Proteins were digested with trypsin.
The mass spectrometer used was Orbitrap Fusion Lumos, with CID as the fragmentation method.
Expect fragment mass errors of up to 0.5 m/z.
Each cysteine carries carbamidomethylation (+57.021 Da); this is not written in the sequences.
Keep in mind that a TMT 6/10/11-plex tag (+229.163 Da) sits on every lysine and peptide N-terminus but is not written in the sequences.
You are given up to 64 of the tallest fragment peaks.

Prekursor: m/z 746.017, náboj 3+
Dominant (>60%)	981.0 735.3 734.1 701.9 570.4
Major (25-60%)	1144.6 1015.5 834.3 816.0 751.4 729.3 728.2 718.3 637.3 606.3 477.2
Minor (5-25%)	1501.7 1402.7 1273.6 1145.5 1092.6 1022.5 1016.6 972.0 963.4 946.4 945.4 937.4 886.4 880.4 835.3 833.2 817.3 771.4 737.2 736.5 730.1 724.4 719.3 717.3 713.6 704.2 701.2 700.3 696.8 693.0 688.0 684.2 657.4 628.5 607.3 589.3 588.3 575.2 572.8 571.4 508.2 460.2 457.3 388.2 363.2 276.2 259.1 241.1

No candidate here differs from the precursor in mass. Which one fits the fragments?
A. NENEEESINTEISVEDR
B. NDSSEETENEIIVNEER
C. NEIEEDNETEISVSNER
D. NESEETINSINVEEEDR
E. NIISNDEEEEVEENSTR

NIISNDEEEEVEENSTR, labeled E. Matched fragment ions of the b and y series: 2 for A, 0 for B, 1 for C, 1 for D and 18 for E.

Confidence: high
Interpreted peaks: y2-NH3 at 259.1; y2 at 276.2; y3 at 363.2; b2 at 457.3; y4-NH3 at 460.2; y4 at 477.2; b7(2+) at 508.2; b3 at 570.4; b3 iso1 at 571.4; b8(2+) at 572.8; y5-H2O at 588.3; y5-NH3 at 589.3; y5 at 606.3; y5 iso1 at 607.3; b9-H2O(2+) at 628.5; b9(2+) at 637.3; b4 at 657.4; b10-H2O(2+) at 693.0; b10(2+) at 701.9; y6-H2O at 717.3; y6-NH3 at 718.3; y6-NH3 iso1 at 719.3; y12-H2O(2+) at 724.4; y6 at 735.3; y6 iso1 at 736.5; b11(2+) at 751.4; b5 at 771.4; b12(2+) at 816.0; y7-NH3 at 817.3; y7 at 834.3; y7 iso1 at 835.3; b13(2+) at 880.4; b6 at 886.4; b14(2+) at 937.4; y8-H2O at 945.4; y8-NH3 at 946.4; y8 at 963.4; b15-H2O(2+) at 972.0; b15(2+) at 981.0; b7 at 1015.5; b7 iso1 at 1016.6; b16-H2O(2+) at 1022.5; y9 at 1092.6; b8 at 1144.6; b8 iso1 at 1145.5; b9 at 1273.6; b10 at 1402.7; b11 at 1501.7